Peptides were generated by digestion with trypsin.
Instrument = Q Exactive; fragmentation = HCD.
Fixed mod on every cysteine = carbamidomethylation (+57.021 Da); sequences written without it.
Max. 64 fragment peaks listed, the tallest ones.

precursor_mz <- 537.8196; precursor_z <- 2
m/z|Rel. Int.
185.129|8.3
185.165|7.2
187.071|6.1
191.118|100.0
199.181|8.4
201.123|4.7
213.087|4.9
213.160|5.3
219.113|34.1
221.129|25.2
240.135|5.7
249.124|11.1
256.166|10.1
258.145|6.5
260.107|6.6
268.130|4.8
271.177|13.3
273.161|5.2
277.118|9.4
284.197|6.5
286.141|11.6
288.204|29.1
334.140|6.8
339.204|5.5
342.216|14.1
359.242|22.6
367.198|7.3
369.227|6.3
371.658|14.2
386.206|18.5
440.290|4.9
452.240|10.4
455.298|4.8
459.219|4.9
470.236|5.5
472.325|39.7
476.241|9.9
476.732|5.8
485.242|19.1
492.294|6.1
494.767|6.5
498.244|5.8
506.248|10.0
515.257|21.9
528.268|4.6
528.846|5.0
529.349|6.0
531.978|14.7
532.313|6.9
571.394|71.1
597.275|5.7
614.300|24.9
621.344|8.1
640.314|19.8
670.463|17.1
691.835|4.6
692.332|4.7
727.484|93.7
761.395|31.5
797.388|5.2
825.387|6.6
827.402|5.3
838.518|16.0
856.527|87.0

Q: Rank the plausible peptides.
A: AFEGVVIAIR (0.99)

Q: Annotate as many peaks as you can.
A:
185.129 internal IA
185.165 internal VI-CO
187.071 internal EG
191.118 a(2)
213.160 internal VI
219.113 b(2)
249.124 internal FE-CO
256.166 internal GVV
268.130 internal EGV-H2O
271.177 y(2)-NH3
277.118 internal FE
284.197 internal VIA
286.141 internal EGV
288.204 y(2)
334.140 internal FEG
342.216 y(3)-NH3
359.242 y(3)
455.298 y(4)-NH3
472.325 y(4)
571.394 y(5)
670.463 y(6)
727.484 y(7)
838.518 y(8)-H2O
856.527 y(8)

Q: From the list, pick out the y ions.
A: y2, y3, y4, y5, y6, y7 and y8.

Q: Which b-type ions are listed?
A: b2.

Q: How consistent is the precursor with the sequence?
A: Calculation gives m/z 537.8189, hence an error of +1.2 ppm.

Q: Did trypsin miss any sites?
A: No missed sites.